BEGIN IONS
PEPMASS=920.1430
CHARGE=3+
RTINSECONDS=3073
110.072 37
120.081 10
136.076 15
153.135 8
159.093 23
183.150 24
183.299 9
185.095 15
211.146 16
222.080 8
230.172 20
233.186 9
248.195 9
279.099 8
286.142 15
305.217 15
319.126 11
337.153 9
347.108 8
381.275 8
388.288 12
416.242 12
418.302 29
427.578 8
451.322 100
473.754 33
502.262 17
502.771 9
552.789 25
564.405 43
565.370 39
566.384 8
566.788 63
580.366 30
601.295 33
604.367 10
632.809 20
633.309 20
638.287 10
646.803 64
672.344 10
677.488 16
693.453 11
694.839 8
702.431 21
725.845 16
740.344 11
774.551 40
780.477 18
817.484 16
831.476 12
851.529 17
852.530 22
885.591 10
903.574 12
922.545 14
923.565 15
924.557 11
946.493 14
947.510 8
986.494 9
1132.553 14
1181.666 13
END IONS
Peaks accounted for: 451.322 [y1+], 564.405 [y2+], 677.488 [y3+], 774.551 [y4+], 903.574 [y5+], 1181.666 [y7+], 418.302 [b1+], 565.370 [b2+], 702.431 [b3+], 831.476 [b4+], 416.242 [b4++], 946.493 [b5+], 473.754 [b5++], 502.262 [b6++], 1132.553 [b7+], 566.788 [b7++], 646.803 [b8++], 183.150 [PL-CO internal], 211.146 [PL internal], 279.099 [YD internal], 110.072 [imm(H)], 120.081 [imm(F)], 136.076 [imm(Y)], 159.093 [imm(W)], 305.217 [whole tag]
Call: [+304.2071]-LFHEDGEC[+57.0215]WVYDEPLLK[+304.2071]
Posterior probability: 0.99
Calculated monoisotopic mass: 2757.3969 Da; Explained intensity: 57%; Backbone bonds with an ion: 14 of 16; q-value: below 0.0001; From protein: Oxysterol-binding protein-related protein 9 (Osbpl9, A2A8Z1); Precursor neutral mass: 2757.407 Da; Order taken from the database: W9-V10, Y11-D12

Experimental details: Organism(s): Mus musculus. enzyme=trypsin. Mass spectrometer used: Orbitrap Fusion Lumos.